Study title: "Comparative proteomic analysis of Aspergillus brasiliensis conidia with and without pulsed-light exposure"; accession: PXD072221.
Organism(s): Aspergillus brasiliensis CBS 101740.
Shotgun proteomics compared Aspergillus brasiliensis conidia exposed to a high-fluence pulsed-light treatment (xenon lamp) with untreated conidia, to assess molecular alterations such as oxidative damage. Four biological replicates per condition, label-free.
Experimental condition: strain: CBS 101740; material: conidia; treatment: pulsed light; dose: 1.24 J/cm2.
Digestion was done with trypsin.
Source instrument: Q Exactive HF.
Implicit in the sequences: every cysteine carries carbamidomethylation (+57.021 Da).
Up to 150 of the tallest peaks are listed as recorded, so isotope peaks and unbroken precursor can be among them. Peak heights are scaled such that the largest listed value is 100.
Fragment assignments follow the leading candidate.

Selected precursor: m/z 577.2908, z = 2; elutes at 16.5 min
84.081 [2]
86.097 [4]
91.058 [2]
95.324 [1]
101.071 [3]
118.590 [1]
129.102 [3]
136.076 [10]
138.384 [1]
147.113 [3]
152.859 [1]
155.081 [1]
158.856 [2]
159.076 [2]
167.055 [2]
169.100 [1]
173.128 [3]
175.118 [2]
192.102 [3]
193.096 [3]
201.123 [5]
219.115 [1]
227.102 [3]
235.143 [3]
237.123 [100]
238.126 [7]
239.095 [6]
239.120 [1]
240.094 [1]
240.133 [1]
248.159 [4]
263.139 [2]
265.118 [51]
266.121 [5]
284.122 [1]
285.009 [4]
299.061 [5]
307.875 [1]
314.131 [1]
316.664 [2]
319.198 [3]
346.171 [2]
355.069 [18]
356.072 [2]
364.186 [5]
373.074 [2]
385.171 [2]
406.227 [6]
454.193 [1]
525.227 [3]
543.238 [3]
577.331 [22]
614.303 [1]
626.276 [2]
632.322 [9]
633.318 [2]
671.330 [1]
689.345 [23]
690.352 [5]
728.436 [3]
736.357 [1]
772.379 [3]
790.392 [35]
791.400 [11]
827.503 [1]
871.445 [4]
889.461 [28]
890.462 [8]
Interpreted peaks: 147.113 = y1; 248.159 = y2; 319.198 = y3; 406.227 = y4; 632.322 = y6; 316.664 = y6^2; 689.345 = y7; 790.392 = y8; 889.461 = y9; 265.118 = b2; 364.186 = b3; 129.102 = y1-H2O; 671.330 = y7-H2O; 772.379 = y8-H2O; 871.445 = y9-H2O; 346.171 = b3-H2O; 237.123 = a2; 155.081 = GP internal; 159.076 = TG internal; 173.128 = VT-CO internal; 201.123 = VT internal; 227.102 = PE internal; 235.143 = YV-CO internal; 263.139 = YV internal; 284.122 = GPE internal; 314.131 = PES internal; 385.171 = TGPE internal; 84.081 = immonium K-NH3; 136.076 = immonium Y; 238.126 = a2 iso1; 266.121 = b2 iso1; 690.352 = y7 iso1; 791.400 = y8 iso1; 890.462 = y9 iso1
Shortlist:
1. TYVTGPESATK - 99%
Theoretical neutral mass: 1152.5663 Da | Mass error: +0.7 ppm | Intensity explained: 77% | Cleavages seen: 8 of 10 | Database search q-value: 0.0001 | Protein: Dienelactone hydrolase domain-containing protein (ASPBRDRAFT_45203, A0A1L9UE08) | Position in protein: 69-79 | Organism: Aspergillus brasiliensis | Neutral mass: 1152.567 Da | Order not shown by the fragments: T1-Y2, P6-E7